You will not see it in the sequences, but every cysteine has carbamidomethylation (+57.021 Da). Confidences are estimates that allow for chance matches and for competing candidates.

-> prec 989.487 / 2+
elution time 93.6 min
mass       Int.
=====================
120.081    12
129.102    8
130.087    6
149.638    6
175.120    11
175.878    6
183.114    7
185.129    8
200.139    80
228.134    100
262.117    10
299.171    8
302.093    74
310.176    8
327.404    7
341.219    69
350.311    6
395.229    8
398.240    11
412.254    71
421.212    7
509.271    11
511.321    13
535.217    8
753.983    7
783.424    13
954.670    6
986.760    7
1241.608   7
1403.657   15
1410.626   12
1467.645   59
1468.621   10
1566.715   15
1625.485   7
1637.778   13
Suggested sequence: NIIAVGFDM(ox)DYTLAQYK
Match confidence: 90%
Modifications: oxidation on M9; Formula: C90H136N20O28S; Intensity explained: 67%; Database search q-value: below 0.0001; Order not fixed by the main ion series: N1-I2, F7-L13, A14-Q15, Y16-K17
Interpreted peaks: y2 at 310.176 | y4 at 509.271 | y11 at 1410.626 | y12 at 1467.645 | y13 at 1566.715 | b2 at 228.134 | b3 at 341.219 | b4 at 412.254 | b5 at 511.321 | y1-H2O at 129.102 | y1-NH3 at 130.087 | y3-NH3 at 421.212 | b4-NH3 at 395.229 | a2 at 200.139 | internal IA at 185.129 | imm. F at 120.081

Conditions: The sample analysed here came from Arabidopsis thaliana. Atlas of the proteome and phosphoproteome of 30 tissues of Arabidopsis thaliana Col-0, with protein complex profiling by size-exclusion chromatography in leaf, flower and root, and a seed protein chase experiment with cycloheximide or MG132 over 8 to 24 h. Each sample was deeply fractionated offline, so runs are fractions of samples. The digest was prepared with trypsin. Run on Q Exactive HF, fragmented with HCD.